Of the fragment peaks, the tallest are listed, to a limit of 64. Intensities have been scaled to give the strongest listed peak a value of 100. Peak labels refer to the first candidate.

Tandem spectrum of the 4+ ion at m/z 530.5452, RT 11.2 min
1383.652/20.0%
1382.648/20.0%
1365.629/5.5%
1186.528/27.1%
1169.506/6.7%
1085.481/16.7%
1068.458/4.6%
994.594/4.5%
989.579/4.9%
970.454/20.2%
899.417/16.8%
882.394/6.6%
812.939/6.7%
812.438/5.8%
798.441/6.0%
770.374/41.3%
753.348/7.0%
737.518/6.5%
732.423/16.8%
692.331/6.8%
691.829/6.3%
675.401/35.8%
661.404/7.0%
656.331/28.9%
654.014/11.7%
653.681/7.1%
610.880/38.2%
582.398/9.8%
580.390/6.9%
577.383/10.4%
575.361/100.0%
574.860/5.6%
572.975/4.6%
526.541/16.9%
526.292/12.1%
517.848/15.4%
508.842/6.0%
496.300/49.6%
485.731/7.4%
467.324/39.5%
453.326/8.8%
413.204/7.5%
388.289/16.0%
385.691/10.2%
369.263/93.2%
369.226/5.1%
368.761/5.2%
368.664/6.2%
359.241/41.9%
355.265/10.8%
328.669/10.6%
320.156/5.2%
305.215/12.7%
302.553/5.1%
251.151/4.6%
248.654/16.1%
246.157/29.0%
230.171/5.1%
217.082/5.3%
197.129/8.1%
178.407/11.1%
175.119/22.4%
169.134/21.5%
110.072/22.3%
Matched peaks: y1 +R = 175.119, y2 +A = 246.157, y3 +L = 359.241, y4 +H = 496.300, y4^2 = 248.654, y5 +C[Carbamidomethyl] = 656.331, y5^2 = 328.669, y6 +N = 770.374, y6^2 = 385.691, y7 +E = 899.417, y8 +A = 970.454, y8^2 = 485.731, y9 +D = 1085.481, y10 +T = 1186.528, y12 +PV = 1382.648, y12^2 = 691.829, b1 +[TMTpro]-K[TMTpro] = 737.518, b1^2 = 369.263, b3^2 +PV = 467.324, b4^2 +T = 517.848, b5^2 +D = 575.361, b6^2 +A = 610.880, b7^2 +E = 675.401, b8^2 +N = 732.423, b9^2 +C[Carbamidomethyl] = 812.438, y5-NH3^2 = 320.156, y6-NH3 = 753.348, y7-NH3 = 882.394, y9-NH3 = 1068.458, y10-NH3 = 1169.506, y12-NH3 = 1365.629, b4-H2O^2 = 508.842, parent-NH3^4 = 526.292, internal-PV-CO = 169.134, internal-PV = 197.129, internal-TD = 217.082, internal-HL = 251.151, internal-PVTD = 413.204, imm H = 110.072, intact tag = 305.215, parent-NH3^4+i = 526.541, y12^2+i = 692.331, b9^2+i = 812.939, y12+i = 1383.652
Matches:
#1 [TMTpro]-K[TMTpro]PVTDAENC[Carbamidomethyl]HLAR (prob. 99%)
Modifications: a TMTpro tag on the N-terminus, a TMTpro tag on K1 and carbamidomethylation on C9
Explained intensity: 86%
Backbone bonds with an ion: 11 of 12
Measured neutral mass: 2118.152 Da
Order not shown by the fragments: P2-V3

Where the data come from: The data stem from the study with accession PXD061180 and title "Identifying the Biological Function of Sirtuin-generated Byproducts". Sample: Homo sapiens. The sample: strain: HCT116; material: cell lysate; extract: soluble fraction after 48-58 °C heat gradient; multiplexed treatments: water control, O-acetyl-ADP-ribose, ADP-ribose, nicotinamide, NAD, AMP (1 mM each). Digestion protease: trypsin. Fragmentation by HCD; spectra measured on Orbitrap Fusion Lumos.